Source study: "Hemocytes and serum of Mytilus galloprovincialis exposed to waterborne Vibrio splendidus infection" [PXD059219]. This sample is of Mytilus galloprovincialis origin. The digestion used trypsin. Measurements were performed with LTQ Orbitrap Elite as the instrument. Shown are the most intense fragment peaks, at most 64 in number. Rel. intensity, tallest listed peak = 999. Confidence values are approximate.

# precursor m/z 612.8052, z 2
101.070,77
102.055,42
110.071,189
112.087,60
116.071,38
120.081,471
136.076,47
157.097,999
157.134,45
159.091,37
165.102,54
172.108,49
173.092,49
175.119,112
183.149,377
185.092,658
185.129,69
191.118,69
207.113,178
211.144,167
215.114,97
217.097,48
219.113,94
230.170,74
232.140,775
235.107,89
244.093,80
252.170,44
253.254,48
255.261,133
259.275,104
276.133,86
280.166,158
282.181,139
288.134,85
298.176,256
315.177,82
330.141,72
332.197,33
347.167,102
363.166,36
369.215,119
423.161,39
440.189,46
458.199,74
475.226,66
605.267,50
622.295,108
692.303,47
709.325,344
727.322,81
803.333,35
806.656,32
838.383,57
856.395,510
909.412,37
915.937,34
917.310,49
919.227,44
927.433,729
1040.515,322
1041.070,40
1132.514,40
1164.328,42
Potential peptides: {"SPLAFSFQDGR": 0.99}
Modified residues: none
Molecular formula: C55H81N15O17
Calculated mass: 1223.5935 Da
Intensity explained: 83%
Bonds covered: 9 of 10
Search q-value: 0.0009
Residues whose order the peaks leave open: S1-P2
Peak annotations:
101.070	immonium Q
112.087	immonium R-NH3
120.081	immonium F
157.097	a2
157.134	internal-LA-CO
175.119	y1
183.149	internal-PL-CO
185.092	b2
185.129	internal-LA
191.118	internal-AF-CO
207.113	internal-FS-CO
211.144	internal-PL
215.114	y2-NH3
217.097	internal-FS-H2O
219.113	internal-AF
232.140	y2
235.107	internal-FS
244.093	internal-QD
276.133	internal-FQ
280.166	b3-H2O
282.181	internal-PLA
298.176	b3
330.141	y3-NH3
332.197	internal-LAF
347.167	y3
363.166	internal-SFQ
369.215	b4
458.199	y4-NH3
475.226	y4
605.267	y5-NH3
622.295	y5
692.303	y6-NH3
709.325	y6
838.383	y7-H2O
856.395	y7
927.433	y8
1040.515	y9